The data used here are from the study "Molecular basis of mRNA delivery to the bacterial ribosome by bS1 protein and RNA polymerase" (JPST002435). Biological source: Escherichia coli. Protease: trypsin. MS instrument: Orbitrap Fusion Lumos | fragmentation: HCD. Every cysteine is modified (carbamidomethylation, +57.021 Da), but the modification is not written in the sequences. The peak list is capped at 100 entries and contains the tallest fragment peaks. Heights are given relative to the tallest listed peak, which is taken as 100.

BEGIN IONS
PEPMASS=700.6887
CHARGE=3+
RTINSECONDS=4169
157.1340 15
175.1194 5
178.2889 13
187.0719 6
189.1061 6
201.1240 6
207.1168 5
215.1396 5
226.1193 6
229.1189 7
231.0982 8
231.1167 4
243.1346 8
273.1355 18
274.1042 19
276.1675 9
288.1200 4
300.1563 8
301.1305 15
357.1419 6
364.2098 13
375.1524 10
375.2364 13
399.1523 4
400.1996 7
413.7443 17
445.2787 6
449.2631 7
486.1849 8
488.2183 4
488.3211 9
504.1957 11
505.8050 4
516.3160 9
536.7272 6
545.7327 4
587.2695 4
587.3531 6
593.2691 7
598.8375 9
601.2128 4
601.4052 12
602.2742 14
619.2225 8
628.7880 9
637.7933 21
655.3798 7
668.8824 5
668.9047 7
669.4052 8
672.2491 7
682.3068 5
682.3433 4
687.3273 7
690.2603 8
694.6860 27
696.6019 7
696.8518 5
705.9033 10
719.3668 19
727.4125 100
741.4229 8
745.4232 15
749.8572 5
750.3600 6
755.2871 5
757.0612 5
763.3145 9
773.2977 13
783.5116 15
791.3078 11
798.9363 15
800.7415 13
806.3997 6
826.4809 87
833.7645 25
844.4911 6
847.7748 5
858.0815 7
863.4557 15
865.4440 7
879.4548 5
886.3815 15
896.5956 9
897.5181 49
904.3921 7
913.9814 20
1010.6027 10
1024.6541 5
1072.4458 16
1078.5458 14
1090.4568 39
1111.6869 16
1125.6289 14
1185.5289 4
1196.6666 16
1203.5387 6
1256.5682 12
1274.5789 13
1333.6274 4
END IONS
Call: SGETEDATIADLAVGT[Dehydrated]AAGQIK
Assignment confidence: 85%
Modified residues: dehydration on T16; Monoisotopic mass: 2099.0382 Da; Precursor mass error: +2.9 ppm; Intensity explained: 62%; Cleavages seen: 15 of 21; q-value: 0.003; From protein: Enolase (eno, P0A6Q1); Observed mass: 2099.044 Da
Labelled peaks: 187.0719 -> int GE, 201.1240 -> int DL-CO, 215.1396 -> int TI, 226.1193 -> int T[Dehydrated]AA, 229.1189 -> int DL, 231.0982 -> int ET, 274.1042 -> b3, 288.1200 -> int GET, 300.1563 -> int IAD, 357.1419 -> b4-H2O, 364.2098 -> y8^2, 375.1524 -> b4, 413.7443 -> y9^2, 445.2787 -> y4, 449.2631 -> y10^2, 486.1849 -> b5-H2O, 504.1957 -> b5, 505.8050 -> y11^2, 516.3160 -> y5, 587.3531 -> y6, 598.8375 -> y13^2, 601.2128 -> b6-H2O, 619.2225 -> b6, 655.3798 -> y14^2, 672.2491 -> b7-H2O, 690.2603 -> b7, 694.6860 -> p-H2O^3, 705.9033 -> y15^2, 727.4125 -> y8, 741.4229 -> y16^2, 763.3145 -> a8, 773.2977 -> b8-H2O, 791.3078 -> b8, 798.9363 -> y17^2, 826.4809 -> y9, 863.4557 -> y18^2, 886.3815 -> b9-H2O, 897.5181 -> y10, 904.3921 -> b9, 913.9814 -> y19^2, 1010.6027 -> y11, 1072.4458 -> b11-H2O, 1090.4568 -> b11, 1125.6289 -> y12, 1185.5289 -> b12-H2O, 1196.6666 -> y13, 1203.5387 -> b12, 1256.5682 -> b13-H2O, 1274.5789 -> b13